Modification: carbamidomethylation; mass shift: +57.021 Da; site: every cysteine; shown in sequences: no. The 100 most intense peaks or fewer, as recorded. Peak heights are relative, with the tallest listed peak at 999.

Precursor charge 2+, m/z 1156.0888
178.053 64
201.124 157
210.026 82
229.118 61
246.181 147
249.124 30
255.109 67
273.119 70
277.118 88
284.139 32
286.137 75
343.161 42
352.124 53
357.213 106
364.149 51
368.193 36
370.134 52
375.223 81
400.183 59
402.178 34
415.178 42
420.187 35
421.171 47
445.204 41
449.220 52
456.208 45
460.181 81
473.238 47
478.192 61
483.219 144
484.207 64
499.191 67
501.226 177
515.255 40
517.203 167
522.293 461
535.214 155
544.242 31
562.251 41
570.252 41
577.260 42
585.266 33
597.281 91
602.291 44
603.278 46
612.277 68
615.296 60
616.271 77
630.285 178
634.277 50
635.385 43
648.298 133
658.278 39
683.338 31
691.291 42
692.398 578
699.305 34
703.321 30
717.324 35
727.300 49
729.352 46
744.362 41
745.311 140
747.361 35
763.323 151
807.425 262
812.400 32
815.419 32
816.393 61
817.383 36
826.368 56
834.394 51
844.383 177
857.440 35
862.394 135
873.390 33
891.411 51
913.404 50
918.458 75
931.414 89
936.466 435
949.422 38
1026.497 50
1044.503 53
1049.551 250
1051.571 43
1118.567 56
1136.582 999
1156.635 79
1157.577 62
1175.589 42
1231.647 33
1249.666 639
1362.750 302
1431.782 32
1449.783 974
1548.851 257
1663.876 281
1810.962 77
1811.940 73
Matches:
1) DLGGGTFDVSLLSIEDGIFEVK (confidence 99%)
Elemental formula: C104H163N23O36
Share of listed intensity explained: 73%
Precursor neutral mass: 2310.163 Da
Cleavage: one end was not made by the enzyme
Order taken from the database: D1-L2, G17-I18, V21-K22
Ion assignments: 1136.582 [y10] | 1449.783 [y13] | 1249.666 [y11] | 692.398 [y6] | 522.293 [y4] | 936.466 [y8] | 1362.750 [y12] | 1663.876 [y15] | 807.425 [y7] | 1548.851 [y14] | 1049.551 [y9] | 630.285 [b7-18] | 501.226 [b6] | 844.383 [b9-18] | 201.124 [a2] | 763.323 [b8] | 246.181 [y2] | 483.219 [b6-18] | 745.311 [b8-18] | 862.394 [b9] | 648.298 [b7] | 357.213 [y3-18] | 931.414 [b10-18] | 277.118 [internal FE] | 375.223 [y3] | 918.458 [y8-18] | 286.137 [b3] | 273.119 [internal GGGT] | 229.118 [b2] | 400.183 [b5] | 1118.567 [y10-18] | 1044.503 [b11-18] | 364.149 [internal TFD] | 834.394 [a9] | 421.171 [internal GTFD] | 473.238 [a6] | 343.161 [b4] | 1175.589 [b12] | 949.422 [b10] | 1231.647 [y11-18] | 1431.782 [y13-18] | 249.124 [internal TF]

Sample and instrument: The study's record names Chlamydomonas reinhardtii and Saccharomyces cerevisiae. The study asks how the ER membrane protein Ema19 affects the fate of mitochondrial precursor proteins that fail to be imported in yeast. Sample details: material: cell lysate; medium: full medium with 2% glucose; extract: GFP-Trap co-immunoprecipitation, on-bead tryptic digest. Proteolysis was carried out with trypsin. The instrument used was Q Exactive HF. Fragment peaks have been charge-reduced to 1+ wherever their charge could be determined.